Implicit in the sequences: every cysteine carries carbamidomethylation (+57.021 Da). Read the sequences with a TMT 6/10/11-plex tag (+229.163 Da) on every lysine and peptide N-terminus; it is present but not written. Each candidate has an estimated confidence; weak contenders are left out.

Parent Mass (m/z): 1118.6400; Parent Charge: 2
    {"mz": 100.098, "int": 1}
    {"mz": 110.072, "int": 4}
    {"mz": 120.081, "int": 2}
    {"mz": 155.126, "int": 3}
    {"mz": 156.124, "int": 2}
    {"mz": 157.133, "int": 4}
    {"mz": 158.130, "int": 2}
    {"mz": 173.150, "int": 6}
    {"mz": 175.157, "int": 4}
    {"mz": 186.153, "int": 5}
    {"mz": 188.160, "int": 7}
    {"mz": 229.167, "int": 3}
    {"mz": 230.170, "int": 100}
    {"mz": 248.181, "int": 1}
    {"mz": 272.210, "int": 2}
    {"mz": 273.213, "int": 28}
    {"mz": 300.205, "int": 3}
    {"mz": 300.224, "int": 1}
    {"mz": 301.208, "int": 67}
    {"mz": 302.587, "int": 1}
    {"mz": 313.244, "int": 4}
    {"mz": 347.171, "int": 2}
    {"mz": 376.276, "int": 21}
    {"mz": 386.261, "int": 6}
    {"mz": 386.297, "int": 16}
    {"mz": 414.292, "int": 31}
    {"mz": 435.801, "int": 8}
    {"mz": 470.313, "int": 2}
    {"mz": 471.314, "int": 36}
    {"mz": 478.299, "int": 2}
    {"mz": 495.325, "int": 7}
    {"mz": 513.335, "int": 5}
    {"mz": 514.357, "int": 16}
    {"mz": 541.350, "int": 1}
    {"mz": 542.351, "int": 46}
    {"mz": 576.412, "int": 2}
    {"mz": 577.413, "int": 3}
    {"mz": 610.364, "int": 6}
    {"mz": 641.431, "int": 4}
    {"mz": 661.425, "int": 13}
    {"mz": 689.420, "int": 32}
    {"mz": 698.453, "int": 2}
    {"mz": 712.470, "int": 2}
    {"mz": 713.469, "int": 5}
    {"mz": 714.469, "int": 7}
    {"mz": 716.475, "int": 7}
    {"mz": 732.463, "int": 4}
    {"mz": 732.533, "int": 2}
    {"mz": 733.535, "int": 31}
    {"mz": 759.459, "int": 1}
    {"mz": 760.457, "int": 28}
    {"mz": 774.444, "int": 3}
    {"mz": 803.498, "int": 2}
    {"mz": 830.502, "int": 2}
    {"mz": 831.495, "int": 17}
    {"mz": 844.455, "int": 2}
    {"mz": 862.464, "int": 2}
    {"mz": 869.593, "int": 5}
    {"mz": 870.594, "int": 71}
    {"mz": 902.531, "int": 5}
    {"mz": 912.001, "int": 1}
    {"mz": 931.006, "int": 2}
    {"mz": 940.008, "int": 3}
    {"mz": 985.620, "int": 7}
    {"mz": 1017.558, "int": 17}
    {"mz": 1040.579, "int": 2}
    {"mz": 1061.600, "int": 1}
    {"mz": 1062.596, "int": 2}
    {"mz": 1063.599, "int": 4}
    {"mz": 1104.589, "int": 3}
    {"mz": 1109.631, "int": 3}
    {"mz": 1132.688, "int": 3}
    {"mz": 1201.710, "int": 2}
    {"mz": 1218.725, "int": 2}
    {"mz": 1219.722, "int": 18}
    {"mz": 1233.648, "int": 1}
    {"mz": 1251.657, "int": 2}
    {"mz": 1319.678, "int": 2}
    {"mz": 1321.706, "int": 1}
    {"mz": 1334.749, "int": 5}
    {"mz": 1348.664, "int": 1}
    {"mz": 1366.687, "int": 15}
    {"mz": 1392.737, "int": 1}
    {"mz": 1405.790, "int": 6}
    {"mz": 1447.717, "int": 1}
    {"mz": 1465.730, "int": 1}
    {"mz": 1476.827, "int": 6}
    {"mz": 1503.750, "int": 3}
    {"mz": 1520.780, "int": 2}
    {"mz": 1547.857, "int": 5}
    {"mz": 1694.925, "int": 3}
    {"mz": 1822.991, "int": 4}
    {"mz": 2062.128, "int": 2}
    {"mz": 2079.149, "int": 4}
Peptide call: AIGAFAAADSFDHKK
Reliability: very strong, 99%
Could also be: none close
PTMs: only the fixed ones | Elemental formula: C94[13C]12H165N22[15N]3O27 | Share of listed intensity explained: 81% | Protein: Parvalbumin alpha (Pvalb, P32848) | Residues the ladder does not order: none
Peak assignments:
m/z 230.170: intact tag
m/z 870.594: y3
m/z 301.208: b1
m/z 542.351: b4
m/z 471.314: b3
m/z 689.420: b5
m/z 733.535: y2
m/z 414.292: b2
m/z 760.457: b6
m/z 273.213: a1
m/z 376.276: y1
m/z 1219.722: y6
m/z 831.495: b7
m/z 1017.558: b9
m/z 386.297: a2
m/z 514.357: a4
m/z 1366.687: b12
m/z 661.425: a5
m/z 495.325: int(HK)
m/z 985.620: y4
m/z 1476.827: y9
m/z 1405.790: y8
m/z 902.531: b8
m/z 1334.749: y7
m/z 1547.857: y10
m/z 1822.991: y13
m/z 732.463: a6
m/z 110.072: imm(H)
m/z 1694.925: y11
m/z 1132.688: y5
m/z 1104.589: b10
m/z 1109.631: precursor-H2O^2
m/z 1503.750: b13
m/z 1251.657: b11
m/z 120.081: imm(F)
m/z 1201.710: y6-H2O
m/z 931.006: b14^2
m/z 347.171: int(GAFA)
m/z 803.498: a7
m/z 1348.664: b12-H2O
m/z 1233.648: b11-H2O
m/z 912.001: y13^2

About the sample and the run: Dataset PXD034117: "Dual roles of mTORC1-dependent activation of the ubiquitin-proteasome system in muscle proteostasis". The sample comes from Mus musculus. Conditions of this sample: material: skeletal muscle. The protease used was trypsin. Measured on Q Exactive HF.